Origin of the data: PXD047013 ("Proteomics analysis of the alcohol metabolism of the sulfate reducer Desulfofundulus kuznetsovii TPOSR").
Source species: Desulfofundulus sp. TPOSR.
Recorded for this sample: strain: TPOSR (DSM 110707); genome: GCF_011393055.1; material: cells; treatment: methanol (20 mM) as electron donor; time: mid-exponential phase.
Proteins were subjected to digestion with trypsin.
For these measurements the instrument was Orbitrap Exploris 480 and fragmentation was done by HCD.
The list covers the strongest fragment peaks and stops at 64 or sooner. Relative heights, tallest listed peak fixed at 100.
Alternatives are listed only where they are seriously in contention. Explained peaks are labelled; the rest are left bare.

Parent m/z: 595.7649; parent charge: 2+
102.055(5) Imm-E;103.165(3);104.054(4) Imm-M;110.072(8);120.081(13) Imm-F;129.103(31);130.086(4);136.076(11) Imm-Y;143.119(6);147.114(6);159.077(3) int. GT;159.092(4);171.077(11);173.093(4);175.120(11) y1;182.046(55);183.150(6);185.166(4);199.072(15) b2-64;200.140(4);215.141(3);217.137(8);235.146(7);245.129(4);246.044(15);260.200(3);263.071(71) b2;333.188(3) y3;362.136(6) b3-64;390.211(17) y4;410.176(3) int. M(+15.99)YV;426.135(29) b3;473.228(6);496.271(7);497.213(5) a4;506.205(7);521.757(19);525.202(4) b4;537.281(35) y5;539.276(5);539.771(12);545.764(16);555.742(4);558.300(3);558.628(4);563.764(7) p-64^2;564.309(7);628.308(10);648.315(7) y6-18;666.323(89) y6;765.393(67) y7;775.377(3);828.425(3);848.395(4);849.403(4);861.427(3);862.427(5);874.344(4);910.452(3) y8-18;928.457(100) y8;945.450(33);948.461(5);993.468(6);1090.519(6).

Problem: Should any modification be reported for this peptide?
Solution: Yes, record oxidation on M2.

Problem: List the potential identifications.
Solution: DM(+15.99)YVEFGGTR (secure)

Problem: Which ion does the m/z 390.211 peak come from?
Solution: m/z 390.211 is identified as y4, representing the last 4 residues (GGTR), charge 1+.

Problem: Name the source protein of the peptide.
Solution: CO-methylating acetyl-CoA synthase (SAMN02745219_00980, A0A1M6DN89, Desulfofundulus thermosubterraneus), residues 340 to 349; number of other genes with the same peptide: 1.

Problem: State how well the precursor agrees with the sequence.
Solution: The m/z calculates to 595.7610, so the error is +6.6 ppm.

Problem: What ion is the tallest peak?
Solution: Peak m/z 928.457 -> y8: the last 8 residues (YVEFGGTR), charge 1+.